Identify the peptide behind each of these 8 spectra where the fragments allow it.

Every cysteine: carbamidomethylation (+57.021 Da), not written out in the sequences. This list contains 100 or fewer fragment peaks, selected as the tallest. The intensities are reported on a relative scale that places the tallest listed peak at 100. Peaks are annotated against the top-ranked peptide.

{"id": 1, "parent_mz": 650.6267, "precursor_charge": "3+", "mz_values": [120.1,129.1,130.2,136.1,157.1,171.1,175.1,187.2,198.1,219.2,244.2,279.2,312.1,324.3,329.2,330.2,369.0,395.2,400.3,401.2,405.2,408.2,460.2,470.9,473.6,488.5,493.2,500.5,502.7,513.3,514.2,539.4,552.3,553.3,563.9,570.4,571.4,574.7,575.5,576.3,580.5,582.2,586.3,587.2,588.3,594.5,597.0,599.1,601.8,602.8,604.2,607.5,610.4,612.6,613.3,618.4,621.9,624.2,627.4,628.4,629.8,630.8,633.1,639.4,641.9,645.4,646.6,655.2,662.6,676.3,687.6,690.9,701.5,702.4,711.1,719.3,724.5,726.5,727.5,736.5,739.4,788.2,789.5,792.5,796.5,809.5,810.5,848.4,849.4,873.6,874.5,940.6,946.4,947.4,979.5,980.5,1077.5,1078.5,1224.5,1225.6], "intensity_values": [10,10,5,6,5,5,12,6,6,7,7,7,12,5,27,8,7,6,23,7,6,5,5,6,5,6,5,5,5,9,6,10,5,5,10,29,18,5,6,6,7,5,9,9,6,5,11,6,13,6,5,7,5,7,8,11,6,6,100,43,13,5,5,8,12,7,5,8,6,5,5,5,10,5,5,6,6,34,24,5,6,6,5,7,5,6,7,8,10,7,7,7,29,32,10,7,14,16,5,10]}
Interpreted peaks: [(129.1, "a1"), (136.1, "imm(Y)"), (157.1, "y1-H2O"), (175.1, "y1"), (312.1, "y3-NH3"), (329.2, "y3"), (400.3, "y4"), (401.2, "y4 isotope"), (513.3, "y5"), (539.4, "b9²⁺"), (553.3, "y6-NH3"), (563.9, "b10-H3PO4²⁺"), (570.4, "y6"), (586.3, "b4"), (618.4, "parent-H3PO4³⁺"), (627.4, "y7"), (628.4, "y7 isotope"), (639.4, "y13²⁺"), (641.9, "b12-H3PO4²⁺"), (655.2, "b5-H2O"), (690.9, "b12²⁺"), (726.5, "y8"), (848.4, "b8-H3PO4 or y17-H3PO4²⁺"), (873.6, "y9"), (946.4, "b8"), (979.5, "b9-H3PO4"), (980.5, "b9-H3PO4 isotope"), (1077.5, "b9"), (1224.5, "b10"), (1225.6, "b11-H3PO4")]
Ranking:
#1 RS[Phospho]YVSSGEMM[Oxidation]VGGLAPGR	0.80
#2 RSYVS[Phospho]SGEMM[Oxidation]VGGLAPGR	0.10
#3 RSYVSS[Phospho]GEMM[Oxidation]VGGLAPGR	0.05
Localization is not certain.

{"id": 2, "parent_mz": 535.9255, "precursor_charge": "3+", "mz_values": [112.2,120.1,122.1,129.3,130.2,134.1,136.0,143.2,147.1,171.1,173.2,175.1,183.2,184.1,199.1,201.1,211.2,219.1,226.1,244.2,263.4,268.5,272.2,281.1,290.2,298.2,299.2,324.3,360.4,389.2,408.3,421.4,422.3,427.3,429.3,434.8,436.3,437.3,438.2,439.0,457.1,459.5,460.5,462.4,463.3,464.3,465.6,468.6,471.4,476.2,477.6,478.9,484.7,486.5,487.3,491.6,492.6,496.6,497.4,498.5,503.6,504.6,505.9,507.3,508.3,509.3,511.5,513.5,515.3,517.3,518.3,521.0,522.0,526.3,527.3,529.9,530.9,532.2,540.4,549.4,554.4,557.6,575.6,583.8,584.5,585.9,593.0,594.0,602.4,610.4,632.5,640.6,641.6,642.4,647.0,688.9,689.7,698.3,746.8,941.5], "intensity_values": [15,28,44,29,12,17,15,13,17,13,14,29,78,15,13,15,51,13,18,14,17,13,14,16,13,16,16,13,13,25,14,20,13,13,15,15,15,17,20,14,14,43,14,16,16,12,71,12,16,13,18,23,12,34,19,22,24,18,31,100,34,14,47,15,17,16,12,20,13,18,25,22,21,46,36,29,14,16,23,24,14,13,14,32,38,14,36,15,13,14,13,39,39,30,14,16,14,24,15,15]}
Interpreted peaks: [(175.1, "y1"), (183.2, "a2"), (211.2, "b2"), (290.2, "y2"), (324.3, "b3"), (389.2, "y3"), (427.3, "b8²⁺"), (498.5, "y13³⁺ or b5"), (503.6, "parent-H3PO4³⁺"), (505.9, "y9-H3PO4²⁺"), (508.3, "y4-H2O"), (511.5, "y8²⁺"), (526.3, "y4"), (593.0, "y11-H3PO4²⁺"), (641.6, "y11²⁺"), (698.3, "y12²⁺")]
Ranking:
#1 LPISSSTS[Phospho]NLHVDR	0.55
#2 LPISSS[Phospho]TSNLHVDR	0.20
#3 LPISSST[Phospho]SNLHVDR	0.15
Localization is not certain.

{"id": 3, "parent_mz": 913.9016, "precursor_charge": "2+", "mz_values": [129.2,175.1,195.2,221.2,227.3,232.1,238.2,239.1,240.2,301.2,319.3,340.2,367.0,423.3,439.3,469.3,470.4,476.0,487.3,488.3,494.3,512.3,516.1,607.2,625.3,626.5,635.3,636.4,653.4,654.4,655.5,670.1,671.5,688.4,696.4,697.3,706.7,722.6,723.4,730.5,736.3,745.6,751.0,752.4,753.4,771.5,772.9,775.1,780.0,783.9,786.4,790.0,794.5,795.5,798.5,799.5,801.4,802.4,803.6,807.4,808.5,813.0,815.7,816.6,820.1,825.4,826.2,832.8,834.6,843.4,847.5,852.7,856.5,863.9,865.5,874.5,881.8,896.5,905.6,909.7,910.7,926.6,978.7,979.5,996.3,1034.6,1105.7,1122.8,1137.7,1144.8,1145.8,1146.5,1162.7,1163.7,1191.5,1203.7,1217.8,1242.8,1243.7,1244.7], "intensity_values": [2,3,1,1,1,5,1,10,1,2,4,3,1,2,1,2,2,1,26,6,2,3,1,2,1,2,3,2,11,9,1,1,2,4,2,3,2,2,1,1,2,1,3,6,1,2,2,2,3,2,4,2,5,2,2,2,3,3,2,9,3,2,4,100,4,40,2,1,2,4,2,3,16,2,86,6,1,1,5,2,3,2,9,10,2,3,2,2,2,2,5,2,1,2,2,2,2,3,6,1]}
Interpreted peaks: [(175.1, "y1"), (232.1, "y2"), (239.1, "b2"), (319.3, "y3"), (340.2, "b3"), (487.3, "y5"), (488.3, "y5 isotope"), (494.3, "b5-H2O"), (512.3, "b5"), (653.4, "y7-H3PO4"), (696.4, "b7"), (978.7, "b10-H3PO4")]
Ranking:
#1 THTTALAGRS[Phospho]PS[Phospho]PASGR	0.98

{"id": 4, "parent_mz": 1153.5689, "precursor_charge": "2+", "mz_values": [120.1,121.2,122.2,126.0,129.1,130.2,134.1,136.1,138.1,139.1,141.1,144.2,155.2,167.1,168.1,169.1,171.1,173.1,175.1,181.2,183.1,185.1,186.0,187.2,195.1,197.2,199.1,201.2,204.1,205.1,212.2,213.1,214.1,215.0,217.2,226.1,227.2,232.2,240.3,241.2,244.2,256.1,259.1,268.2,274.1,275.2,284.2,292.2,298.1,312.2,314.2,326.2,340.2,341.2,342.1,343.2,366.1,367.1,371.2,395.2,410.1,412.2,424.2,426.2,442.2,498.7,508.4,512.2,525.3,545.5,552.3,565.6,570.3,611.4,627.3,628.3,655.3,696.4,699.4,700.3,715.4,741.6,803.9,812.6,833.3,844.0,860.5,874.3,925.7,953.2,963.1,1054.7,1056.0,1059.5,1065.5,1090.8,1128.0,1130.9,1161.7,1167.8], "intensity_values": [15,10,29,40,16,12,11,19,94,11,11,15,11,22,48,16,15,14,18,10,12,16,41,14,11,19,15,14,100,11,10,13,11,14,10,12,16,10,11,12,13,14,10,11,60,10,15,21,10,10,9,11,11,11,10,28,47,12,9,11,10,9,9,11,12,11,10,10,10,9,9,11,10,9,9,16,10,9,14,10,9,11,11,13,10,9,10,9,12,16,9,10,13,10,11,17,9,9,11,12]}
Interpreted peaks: none made
Ranking: none found

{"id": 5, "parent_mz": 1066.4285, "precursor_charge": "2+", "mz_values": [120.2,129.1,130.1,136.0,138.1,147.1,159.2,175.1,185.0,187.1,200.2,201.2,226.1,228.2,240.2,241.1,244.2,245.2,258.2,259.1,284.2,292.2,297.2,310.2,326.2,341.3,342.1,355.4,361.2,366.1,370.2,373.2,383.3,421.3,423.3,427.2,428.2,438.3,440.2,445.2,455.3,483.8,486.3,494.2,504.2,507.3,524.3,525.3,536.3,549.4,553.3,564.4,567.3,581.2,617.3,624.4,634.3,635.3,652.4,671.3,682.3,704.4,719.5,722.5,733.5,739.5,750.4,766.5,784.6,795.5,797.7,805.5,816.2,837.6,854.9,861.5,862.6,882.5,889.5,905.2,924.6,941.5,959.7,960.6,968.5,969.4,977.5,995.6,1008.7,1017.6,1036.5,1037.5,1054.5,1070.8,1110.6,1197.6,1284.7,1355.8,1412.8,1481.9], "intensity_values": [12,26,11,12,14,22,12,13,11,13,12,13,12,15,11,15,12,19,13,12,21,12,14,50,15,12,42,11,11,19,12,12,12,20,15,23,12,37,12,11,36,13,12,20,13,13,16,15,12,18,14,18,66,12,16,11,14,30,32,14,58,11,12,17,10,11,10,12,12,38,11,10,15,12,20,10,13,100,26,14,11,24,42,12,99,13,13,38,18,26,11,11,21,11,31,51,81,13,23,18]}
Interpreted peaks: [(136.0, "imm(Y)"), (147.1, "y1"), (159.2, "b2"), (228.2, "b3-H3PO4"), (292.2, "y2-H2O"), (310.2, "y2"), (326.2, "b3"), (342.1, "b4-H3PO4"), (421.3, "y3-NH3"), (438.3, "y3"), (440.2, "b4"), (455.3, "b5-H3PO4"), (536.3, "b5-NH3"), (553.3, "b5"), (567.3, "y4"), (682.3, "y5"), (750.4, "b8-H3PO4"), (795.5, "y6"), (882.5, "y7"), (995.6, "y8"), (1017.6, "parent-H3PO4²⁺"), (1110.6, "y9"), (1197.6, "y10"), (1284.7, "y11"), (1355.8, "y12"), (1412.8, "y13")]
Ranking:
#1 TGS[Phospho]NIS[Phospho]GASSDISLDEQYK	0.90
#2 T[Phospho]GSNIS[Phospho]GASSDISLDEQYK	0.10
Localization is not certain.

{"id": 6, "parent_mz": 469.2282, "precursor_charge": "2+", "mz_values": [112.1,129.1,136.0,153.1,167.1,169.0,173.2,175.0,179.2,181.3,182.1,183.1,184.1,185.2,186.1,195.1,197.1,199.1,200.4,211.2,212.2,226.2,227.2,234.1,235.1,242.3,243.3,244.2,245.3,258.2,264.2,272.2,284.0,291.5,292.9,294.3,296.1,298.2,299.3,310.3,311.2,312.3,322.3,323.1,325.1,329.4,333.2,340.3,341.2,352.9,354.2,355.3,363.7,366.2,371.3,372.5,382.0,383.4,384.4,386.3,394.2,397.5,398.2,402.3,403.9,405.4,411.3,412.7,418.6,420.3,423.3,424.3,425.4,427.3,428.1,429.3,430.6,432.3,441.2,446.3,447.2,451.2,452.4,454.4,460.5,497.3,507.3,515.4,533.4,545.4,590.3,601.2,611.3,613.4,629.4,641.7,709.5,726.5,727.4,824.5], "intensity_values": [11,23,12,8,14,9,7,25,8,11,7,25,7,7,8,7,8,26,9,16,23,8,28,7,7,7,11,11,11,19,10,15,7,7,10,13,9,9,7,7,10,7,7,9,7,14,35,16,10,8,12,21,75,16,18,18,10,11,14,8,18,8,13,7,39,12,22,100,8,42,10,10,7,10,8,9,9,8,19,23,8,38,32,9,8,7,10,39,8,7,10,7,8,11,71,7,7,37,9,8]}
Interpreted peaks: [(175.0, "y1"), (183.1, "a2"), (211.2, "b2"), (325.1, "b3"), (333.2, "y3"), (363.7, "y7-H3PO4²⁺"), (394.2, "b4-H3PO4"), (412.7, "y7²⁺"), (420.3, "parent-H3PO4²⁺"), (446.3, "y4"), (447.2, "y4 isotope"), (507.3, "b5-H3PO4"), (515.4, "y5-H3PO4"), (613.4, "y5"), (629.4, "y6-H3PO4"), (726.5, "y7-H3PO4"), (824.5, "y7")]
Ranking:
#1 LPNS[Phospho]IASR	0.99

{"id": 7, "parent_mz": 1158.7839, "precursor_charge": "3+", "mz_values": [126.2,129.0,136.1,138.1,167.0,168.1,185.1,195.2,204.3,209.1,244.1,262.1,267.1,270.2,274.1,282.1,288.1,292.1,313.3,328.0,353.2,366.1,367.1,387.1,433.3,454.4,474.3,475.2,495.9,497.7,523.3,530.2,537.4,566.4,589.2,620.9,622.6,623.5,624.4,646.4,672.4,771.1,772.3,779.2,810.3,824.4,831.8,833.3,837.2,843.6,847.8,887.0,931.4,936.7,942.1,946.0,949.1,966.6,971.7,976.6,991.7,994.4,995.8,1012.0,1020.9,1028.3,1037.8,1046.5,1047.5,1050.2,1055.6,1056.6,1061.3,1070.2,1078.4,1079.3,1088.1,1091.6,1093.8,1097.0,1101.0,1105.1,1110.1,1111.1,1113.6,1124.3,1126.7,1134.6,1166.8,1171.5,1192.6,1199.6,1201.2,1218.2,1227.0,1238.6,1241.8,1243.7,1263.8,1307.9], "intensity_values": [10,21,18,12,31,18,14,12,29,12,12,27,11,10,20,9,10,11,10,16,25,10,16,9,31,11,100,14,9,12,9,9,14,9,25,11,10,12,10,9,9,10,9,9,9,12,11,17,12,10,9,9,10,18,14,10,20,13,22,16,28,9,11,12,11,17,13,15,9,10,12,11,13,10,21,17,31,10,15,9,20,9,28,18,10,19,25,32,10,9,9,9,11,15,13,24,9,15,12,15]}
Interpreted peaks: [(244.1, "y2-H2O"), (262.1, "y2"), (267.1, "b2"), (353.2, "b4-H3PO4"), (433.3, "b4-H2O"), (474.3, "y4"), (475.2, "y4 isotope"), (530.2, "b5-H2O"), (589.2, "y5"), (833.3, "y7"), (1070.2, "b21-H3PO4²⁺ or y30³⁺"), (1078.4, "y10"), (1079.3, "y10 isotope"), (1105.1, "y20²⁺"), (1238.6, "y11 or a12")]
Ranking:
#1 VS[Phospho]PSPSQESLSSSKS[Phospho]DTDTGVCSGTDEDPDDK	0.15
#2 VS[Phospho]PSPSQESLSSS[Phospho]KSDTDTGVCSGTDEDPDDK	0.15
#3 VS[Phospho]PSPSQESLSSSKSDTDT[Phospho]GVCSGTDEDPDDK	0.10
#4 VS[Phospho]PSPSQESLSSSKSDT[Phospho]DTGVCSGTDEDPDDK	0.10
Localization is not certain.

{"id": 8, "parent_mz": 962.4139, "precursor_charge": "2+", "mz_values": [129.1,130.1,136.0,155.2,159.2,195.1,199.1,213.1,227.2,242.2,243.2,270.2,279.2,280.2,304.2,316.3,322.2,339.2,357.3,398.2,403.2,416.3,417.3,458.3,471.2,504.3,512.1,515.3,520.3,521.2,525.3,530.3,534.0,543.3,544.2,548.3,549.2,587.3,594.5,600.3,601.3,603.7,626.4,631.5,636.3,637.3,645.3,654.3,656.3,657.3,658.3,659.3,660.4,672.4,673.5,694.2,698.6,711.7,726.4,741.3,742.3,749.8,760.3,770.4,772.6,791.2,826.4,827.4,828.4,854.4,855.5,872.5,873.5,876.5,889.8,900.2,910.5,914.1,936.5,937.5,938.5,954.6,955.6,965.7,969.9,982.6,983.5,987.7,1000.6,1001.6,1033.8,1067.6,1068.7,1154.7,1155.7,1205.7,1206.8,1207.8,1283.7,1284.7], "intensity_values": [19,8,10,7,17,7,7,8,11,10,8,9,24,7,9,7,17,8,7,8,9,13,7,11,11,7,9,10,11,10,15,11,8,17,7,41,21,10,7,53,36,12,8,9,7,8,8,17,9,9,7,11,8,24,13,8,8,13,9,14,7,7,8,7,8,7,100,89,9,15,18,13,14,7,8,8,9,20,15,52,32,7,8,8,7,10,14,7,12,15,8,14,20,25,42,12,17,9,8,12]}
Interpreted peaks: [(136.0, "imm(Y)"), (159.2, "imm(W)"), (270.2, "b3-H2O"), (279.2, "y2"), (357.3, "b4-H3PO4"), (398.2, "y3-H2O"), (416.3, "y3"), (543.3, "b5-H3PO4"), (544.2, "b5-H3PO4 isotope"), (600.3, "y5"), (672.4, "b6-H3PO4"), (673.5, "b6-H3PO4 isotope"), (770.4, "b6"), (826.4, "y7"), (872.5, "b8-H3PO4"), (936.5, "y8-H2O"), (937.5, "y8-NH3"), (938.5, "y8-NH3 isotope"), (954.6, "y8"), (1000.6, "b9-H3PO4"), (1067.6, "y9"), (1154.7, "y10"), (1283.7, "y11")]
Ranking:
#1 LSSS[Phospho]WESLQPEPSHPY	0.40
#2 LS[Phospho]SSWESLQPEPSHPY	0.30
#3 LSS[Phospho]SWESLQPEPSHPY	0.30
Localization is not certain.

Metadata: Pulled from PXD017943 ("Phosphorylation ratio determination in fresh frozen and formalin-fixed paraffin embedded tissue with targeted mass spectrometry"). Taxonomy: Homo sapiens. MS used: Orbitrap Fusion Lumos. Expect fragment mass errors of up to 0.5 m/z.